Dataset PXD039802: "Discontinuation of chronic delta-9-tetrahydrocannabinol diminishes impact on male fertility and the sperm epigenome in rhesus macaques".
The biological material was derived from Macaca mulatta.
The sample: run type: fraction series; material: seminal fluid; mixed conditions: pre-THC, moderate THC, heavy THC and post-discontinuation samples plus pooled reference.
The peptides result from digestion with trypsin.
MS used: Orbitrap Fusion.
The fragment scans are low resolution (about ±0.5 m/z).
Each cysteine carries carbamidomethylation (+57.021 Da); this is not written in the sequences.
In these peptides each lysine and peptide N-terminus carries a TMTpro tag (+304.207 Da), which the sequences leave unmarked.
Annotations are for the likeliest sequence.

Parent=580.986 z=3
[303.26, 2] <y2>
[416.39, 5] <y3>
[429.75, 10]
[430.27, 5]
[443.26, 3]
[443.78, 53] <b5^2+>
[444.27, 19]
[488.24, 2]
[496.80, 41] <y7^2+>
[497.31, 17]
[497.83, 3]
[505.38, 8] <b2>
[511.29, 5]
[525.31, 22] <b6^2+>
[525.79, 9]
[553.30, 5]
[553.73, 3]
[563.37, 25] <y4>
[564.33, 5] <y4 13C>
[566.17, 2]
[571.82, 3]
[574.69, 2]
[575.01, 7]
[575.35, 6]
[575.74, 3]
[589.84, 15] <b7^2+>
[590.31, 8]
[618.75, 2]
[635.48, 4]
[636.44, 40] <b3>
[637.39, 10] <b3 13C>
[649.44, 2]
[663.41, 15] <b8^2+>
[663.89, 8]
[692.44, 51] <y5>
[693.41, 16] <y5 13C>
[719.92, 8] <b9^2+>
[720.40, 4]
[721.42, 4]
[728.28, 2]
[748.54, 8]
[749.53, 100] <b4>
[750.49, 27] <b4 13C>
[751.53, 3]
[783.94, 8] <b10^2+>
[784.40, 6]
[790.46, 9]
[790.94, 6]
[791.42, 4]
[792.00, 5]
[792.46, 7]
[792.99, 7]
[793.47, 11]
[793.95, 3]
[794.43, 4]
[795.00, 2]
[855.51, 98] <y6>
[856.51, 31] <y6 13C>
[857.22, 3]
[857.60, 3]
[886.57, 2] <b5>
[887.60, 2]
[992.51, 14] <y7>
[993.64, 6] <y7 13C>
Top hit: SLMLHYEFLQR
Assignment confidence: 99%
Theoretical neutral mass: 1739.9354 Da
Share of listed intensity explained: 73%
Order not shown by the fragments: S1-L2